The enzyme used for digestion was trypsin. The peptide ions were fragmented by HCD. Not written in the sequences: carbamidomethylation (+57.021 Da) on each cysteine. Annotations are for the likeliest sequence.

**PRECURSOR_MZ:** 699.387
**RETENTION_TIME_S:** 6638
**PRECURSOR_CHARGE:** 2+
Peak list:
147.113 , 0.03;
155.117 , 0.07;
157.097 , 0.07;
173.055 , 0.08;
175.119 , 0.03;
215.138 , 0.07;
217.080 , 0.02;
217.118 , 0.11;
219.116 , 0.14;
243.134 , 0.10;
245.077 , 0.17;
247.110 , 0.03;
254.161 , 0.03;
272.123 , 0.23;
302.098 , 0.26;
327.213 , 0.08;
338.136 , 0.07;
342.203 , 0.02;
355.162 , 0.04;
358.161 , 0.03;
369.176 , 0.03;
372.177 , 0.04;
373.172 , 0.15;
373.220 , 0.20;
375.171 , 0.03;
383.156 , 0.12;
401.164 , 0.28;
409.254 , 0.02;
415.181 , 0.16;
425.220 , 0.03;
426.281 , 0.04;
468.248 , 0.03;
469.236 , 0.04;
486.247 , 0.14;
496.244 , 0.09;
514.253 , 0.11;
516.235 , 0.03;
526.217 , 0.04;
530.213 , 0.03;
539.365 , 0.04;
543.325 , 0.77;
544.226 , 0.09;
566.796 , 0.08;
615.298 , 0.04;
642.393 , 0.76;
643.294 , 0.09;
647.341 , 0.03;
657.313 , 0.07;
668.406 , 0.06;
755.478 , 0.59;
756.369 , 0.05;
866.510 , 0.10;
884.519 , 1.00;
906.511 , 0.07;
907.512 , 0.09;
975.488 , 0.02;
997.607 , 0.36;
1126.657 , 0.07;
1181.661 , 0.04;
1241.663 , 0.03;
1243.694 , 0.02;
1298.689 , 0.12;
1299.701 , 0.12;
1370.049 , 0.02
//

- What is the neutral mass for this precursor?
  Applying (m/z − 1.00728) × 2 yields 1396.759 Da.

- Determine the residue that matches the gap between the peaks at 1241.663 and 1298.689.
  With a residue mass of 57.021, glycine (G) matches the gap of 57.026.

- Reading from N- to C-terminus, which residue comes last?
  T = threonine.

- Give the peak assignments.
  217.118 (y2) | 373.220 (y3) | 543.325 (y5) | 642.393 (y6) | 755.478 (y7) | 884.519 (y8) | 997.607 (y9) | 1126.657 (y10) | 1241.663 (y11) | 1298.689 (y12) | 157.097 (b2) | 272.123 (b3) | 401.164 (b4) | 514.253 (b5) | 643.294 (b6) | 756.369 (b7) | 1181.661 (b11) | 866.510 (y8-H2O) | 383.156 (b4-H2O) | 496.244 (b5-H2O) | 373.172 (a4) | 615.298 (a6) | 173.055 (internal GD) | 215.138 (internal EI-CO) | 217.080 (internal DE-CO) | 243.134 (internal EI) | 245.077 (internal DE) | 254.161 (internal RP) | 302.098 (internal GDE) | 327.213 (internal GIR) | 342.203 (internal EIV) | 358.161 (internal DEI) | 372.177 (internal EIE) | 415.181 (internal GDEI) | 426.281 (internal VGIR) | 1299.701 (y12+i)

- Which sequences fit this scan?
  VGDEIEIVGIRPT [almost certain, 99%]

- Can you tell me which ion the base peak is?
  mz=884.519; ion=y8; description=the last 8 residues (EIVGIRPT), charge 1+

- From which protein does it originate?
  Elongation factor Tu (tuf, Q6MJ00, Bdellovibrio bacteriovorus), residues 241 to 253.

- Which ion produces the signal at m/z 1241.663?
  m/z 1241.663 is y11: the last 11 residues (DEIEIVGIRPT), charge 1+.

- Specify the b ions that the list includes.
  b2, b3, b4, b5, b6, b7 and b11.